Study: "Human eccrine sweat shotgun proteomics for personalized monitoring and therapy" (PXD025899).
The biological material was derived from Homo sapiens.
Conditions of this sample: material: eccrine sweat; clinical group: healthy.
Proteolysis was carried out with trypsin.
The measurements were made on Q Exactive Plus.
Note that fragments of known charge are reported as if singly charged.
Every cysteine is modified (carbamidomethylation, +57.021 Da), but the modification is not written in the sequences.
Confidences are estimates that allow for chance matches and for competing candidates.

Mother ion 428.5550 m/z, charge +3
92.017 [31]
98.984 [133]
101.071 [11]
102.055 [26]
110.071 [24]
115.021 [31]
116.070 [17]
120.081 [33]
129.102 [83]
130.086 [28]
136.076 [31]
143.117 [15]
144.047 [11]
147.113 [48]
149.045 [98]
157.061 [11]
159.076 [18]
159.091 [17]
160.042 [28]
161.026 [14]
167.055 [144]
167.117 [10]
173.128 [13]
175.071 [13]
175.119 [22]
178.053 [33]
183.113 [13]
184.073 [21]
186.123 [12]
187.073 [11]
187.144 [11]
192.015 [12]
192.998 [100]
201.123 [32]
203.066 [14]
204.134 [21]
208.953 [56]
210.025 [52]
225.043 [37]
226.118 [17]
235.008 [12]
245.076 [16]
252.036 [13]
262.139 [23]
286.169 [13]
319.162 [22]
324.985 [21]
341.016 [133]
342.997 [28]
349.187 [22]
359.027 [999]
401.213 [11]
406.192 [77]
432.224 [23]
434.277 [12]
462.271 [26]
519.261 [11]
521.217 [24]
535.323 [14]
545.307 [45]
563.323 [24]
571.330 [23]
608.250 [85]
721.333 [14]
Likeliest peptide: KGYLTLSDSGDK [99%]
Calculated monoisotopic mass: 1282.6405 Da
Mass error: +2.1 ppm
Intensity explained: 19%
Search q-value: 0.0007
Source protein: Soluble calcium-activated nucleotidase 1 (CANT1, Q8WVQ1)
Residues: 131-142
Organism: Homo sapiens
Order taken from the database: K1-G2
Fragment assignments: y1+ at 147.113, y2+ at 262.139, y3+ at 319.162, y4+ at 406.192, y5+ at 521.217, y6+ at 608.250, y7+ at 721.333, b2+ at 186.123, b3+ at 349.187, b4+ at 462.271, b5+ at 563.323, y1-H2O+ at 129.102, y1-NH3+ at 130.086, b5-H2O+ at 545.307, a4+ at 434.277, a5+ at 535.323, Imm-Y at 136.076